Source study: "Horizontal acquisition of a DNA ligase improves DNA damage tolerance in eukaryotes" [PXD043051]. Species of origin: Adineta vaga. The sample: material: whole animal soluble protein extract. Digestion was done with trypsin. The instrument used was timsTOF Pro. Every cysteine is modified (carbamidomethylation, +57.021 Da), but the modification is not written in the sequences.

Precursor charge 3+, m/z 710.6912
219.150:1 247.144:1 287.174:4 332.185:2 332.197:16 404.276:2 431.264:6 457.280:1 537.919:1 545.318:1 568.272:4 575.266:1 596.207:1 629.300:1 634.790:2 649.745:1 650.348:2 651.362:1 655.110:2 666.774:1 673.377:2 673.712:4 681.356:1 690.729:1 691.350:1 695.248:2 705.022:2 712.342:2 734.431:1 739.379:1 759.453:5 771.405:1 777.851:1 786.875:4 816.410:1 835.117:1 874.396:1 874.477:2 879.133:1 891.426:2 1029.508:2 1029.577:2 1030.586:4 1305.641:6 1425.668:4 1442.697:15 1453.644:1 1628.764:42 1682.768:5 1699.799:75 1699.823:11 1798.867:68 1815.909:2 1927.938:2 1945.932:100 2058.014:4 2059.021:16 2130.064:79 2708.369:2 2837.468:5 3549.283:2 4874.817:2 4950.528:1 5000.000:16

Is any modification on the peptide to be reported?
No, none to report.

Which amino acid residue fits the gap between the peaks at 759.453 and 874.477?
The peaks are 115.024 apart, matching aspartate (D) with residue mass 115.027.

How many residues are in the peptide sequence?
The peptide is 18 residues long.

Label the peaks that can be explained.
  1945.932 y16
  2130.064 precursor
  1699.799 y14
  1798.867 y15
  1628.764 y13
  2059.021 y17
  332.197 b3
  1442.697 y11
  1305.641 y10
  431.264 b4
  1682.768 y14-17
  759.453 y6
  1030.586 y8
  1425.668 y11-17
  891.426 y15-17(2+)
  874.477 y7
  1927.938 y16-18
  705.022 precursor-17(3+)
  545.318 y4
  219.150 int(FV-28)
  247.144 int(FV)

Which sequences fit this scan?
ALFVAGEHCDRDTLLWAR (prob. 99%)

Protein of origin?
Acyl-CoA synthetase short-chain family member 3, mitochondrial (OXD698_LOCUS18072, A0A819BAP5, Adineta steineri), residues 373 to 390; number of other genes with the same peptide: 4.

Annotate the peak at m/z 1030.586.
m/z 1030.586 = y8; the last 8 residues (RDTLLWAR), charge 1+.

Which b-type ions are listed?
b3 and b4.